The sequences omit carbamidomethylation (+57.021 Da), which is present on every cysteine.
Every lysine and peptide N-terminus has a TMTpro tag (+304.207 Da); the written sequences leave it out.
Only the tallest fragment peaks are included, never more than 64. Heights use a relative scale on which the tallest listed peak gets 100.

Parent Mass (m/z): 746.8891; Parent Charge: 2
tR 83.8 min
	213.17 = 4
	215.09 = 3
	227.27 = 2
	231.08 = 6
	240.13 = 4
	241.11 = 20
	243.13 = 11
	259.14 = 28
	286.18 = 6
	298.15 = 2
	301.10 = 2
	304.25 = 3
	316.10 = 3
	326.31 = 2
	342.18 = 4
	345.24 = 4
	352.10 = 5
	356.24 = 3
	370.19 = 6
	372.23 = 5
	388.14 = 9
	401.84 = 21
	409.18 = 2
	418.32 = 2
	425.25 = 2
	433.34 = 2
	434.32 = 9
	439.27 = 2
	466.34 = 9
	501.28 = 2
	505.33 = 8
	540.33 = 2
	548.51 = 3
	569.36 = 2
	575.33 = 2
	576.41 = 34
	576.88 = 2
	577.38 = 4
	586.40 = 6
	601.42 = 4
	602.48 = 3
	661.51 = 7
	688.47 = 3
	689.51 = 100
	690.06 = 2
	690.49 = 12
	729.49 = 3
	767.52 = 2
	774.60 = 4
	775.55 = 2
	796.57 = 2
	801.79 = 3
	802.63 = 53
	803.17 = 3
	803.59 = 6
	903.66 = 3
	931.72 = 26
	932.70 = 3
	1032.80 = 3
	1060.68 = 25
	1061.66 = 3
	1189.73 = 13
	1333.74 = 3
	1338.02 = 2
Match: EAALLEEEEGV
Est. probability: 99%
Calculated monoisotopic mass: 1491.7629 Da | Explained intensity: 57% | Cleavages seen: 8 of 10 | Protein: Melanoma-associated antigen 4 (MAGEA4, P43358) | Residues: 307-317 | Species: Homo sapiens | Measured neutral mass: 1491.764 Da
Annotated peaks:
286.18 → y3-H2O
304.25 → y3
433.34 → y4
434.32 → b1
505.33 → b2
548.51 → a3
576.41 → b3
661.51 → a4
689.51 → b4
774.60 → a5
802.63 → b5
903.66 → a6
931.72 → b6
932.70 → b6 iso1
1060.68 → b7
1061.66 → b7 iso1
1189.73 → b8

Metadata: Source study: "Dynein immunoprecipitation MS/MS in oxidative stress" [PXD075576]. Sample: Homo sapiens. Digested with trypsin. How were the spectra acquired? On Orbitrap Eclipse, using HCD. Low-resolution MS/MS; allow 0.5 m/z on fragment masses.